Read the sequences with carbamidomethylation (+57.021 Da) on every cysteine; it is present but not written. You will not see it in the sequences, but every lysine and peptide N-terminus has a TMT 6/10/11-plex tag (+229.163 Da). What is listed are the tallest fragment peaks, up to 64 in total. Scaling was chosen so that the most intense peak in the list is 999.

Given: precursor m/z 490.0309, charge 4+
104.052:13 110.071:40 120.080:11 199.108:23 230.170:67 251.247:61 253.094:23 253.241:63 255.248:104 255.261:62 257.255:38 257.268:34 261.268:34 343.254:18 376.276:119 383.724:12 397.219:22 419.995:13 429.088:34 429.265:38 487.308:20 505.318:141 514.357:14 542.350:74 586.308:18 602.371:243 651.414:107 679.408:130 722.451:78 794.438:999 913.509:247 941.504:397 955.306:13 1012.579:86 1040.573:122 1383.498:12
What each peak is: b5 = 794.438 | b6 = 941.504 | a6 = 913.509 | y3 = 602.371 | y2 = 505.318 | b4 = 679.408 | b7 = 1040.573 | y1 = 376.276 | a4 = 651.414 | a7 = 1012.579 | b3 = 542.350 | cleaved tag = 230.170 | imm(H) = 110.071 | b2 = 429.265 | internal HD = 253.094 | y2-H2O = 487.308 | b8^2 = 586.308 | a3 = 514.357 | imm(M) = 104.052 | imm(F) = 120.080
Best candidate: AQLHDFVMALPEK
ID confidence: 0.99
Formula: C84[13C]8H147N19[15N]2O23S
Precursor neutral mass: 1956.094 Da
Stretches of unproven order: A1-Q2, A9-L10

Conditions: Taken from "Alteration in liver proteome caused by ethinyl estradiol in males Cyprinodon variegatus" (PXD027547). The sample under study is from Cyprinodon variegatus. Sample conditions: run type: fraction series; material: liver; sex: male; TMT mix: 5 ethinyl estradiol 100 ng/L pools and 5 solvent control (DMSO) pools; time: 7 days exposure. The protease used was trypsin. The measurements were made on LTQ Orbitrap Elite.